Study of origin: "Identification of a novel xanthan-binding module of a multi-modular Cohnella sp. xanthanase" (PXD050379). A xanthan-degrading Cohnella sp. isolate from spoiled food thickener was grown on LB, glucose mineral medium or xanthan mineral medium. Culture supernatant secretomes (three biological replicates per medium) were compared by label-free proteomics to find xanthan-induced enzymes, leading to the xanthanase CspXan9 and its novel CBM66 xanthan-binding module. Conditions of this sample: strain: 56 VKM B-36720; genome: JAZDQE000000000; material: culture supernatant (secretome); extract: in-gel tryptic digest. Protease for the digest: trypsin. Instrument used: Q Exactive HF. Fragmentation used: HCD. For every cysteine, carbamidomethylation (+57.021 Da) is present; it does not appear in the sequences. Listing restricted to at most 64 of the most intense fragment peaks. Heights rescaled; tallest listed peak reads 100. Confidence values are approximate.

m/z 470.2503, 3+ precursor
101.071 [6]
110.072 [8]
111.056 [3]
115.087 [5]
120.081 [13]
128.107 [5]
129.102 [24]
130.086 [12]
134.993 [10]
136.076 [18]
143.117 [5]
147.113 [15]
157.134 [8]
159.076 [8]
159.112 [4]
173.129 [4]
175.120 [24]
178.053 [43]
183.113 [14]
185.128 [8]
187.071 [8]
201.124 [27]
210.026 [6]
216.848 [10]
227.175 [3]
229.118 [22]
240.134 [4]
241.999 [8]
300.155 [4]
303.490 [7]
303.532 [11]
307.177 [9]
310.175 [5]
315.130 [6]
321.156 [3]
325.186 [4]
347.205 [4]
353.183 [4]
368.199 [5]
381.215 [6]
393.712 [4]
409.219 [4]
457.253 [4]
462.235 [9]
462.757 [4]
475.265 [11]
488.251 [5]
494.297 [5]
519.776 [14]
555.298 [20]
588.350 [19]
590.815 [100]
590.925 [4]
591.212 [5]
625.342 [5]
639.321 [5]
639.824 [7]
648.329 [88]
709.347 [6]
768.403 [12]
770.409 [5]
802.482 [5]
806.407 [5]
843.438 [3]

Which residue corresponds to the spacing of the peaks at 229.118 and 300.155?
With a residue mass of 71.037, alanine (A) matches the gap of 71.037.

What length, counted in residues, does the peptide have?
Peptide length = 12 residues.

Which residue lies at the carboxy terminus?
Arginine [R].

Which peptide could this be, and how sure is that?
LDAANRPYVAYR (confident, 99%)

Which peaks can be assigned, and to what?
immonium Y 136.076, int DA-CO 159.076, y1 175.120, int DA 187.071, a2 201.124, b2 229.118, b3 300.155, y2-NH3 321.156, b4-H2O 353.183, y3 409.219, y7++ 462.757, y8++ 519.776, y9++ 555.298, y10++ 590.815, y11-H2O++ 639.321, y11-NH3++ 639.824, y11++ 648.329, y6 768.403

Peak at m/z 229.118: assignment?
mz=229.118; ion=b2; description=the first 2 residues (LD), charge 1+

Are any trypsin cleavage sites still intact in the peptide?
No, none.

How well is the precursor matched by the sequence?
The theoretical value, m/z 470.2492, yields a relative error of +2.2 ppm.